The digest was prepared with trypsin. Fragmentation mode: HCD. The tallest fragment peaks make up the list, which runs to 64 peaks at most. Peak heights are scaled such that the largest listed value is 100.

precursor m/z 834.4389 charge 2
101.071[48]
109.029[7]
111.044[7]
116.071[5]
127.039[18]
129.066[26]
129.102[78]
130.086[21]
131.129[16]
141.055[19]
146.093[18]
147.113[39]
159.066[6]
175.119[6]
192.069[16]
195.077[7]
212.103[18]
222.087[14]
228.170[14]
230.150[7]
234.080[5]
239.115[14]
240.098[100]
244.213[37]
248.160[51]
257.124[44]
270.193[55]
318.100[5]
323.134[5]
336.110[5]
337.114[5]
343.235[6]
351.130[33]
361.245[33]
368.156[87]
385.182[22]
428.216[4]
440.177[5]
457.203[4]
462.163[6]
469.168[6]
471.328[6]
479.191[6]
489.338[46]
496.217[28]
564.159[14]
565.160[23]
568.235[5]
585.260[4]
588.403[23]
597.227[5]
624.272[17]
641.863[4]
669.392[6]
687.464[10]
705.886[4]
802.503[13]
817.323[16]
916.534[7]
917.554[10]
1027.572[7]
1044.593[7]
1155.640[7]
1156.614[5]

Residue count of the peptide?
14 residues.

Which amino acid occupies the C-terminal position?
Residue: lysine (K).

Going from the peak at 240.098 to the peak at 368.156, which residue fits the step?
The gap is 128.058, which matches glutamine (Q), residue mass 128.059.

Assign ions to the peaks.
147.11 is y1 +K | 248.16 is y2 +T | 361.25 is y3 +L | 489.34 is y4 +K | 588.40 is y5 +V | 802.50 is y7 +DV | 240.10 is b2 +[-17.0265]-QQ | 368.16 is b3 +Q | 496.22 is b4 +Q | 624.27 is b5 +Q | 129.10 is y1-18 | 130.09 is y1-17 | 230.15 is y2-18 | 343.24 is y3-18 | 471.33 is y4-18 | 1027.57 is y9-17 | 1155.64 is y10-17 | 641.86 is y11-18^2 | 705.89 is y12-18^2 | 222.09 is b2-18 | 351.13 is b3-17 | 479.19 is b4-17 | 212.10 is a2 | 228.17 is internal-VK | 257.12 is internal-QQ | 385.18 is internal-QQQ | 428.22 is internal-NDVV | 457.20 is internal-QNDV | 101.07 is immonium Q

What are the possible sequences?
[-17.0265]-QQQQQQNDVVKLTK
Confidence: very strong, 99%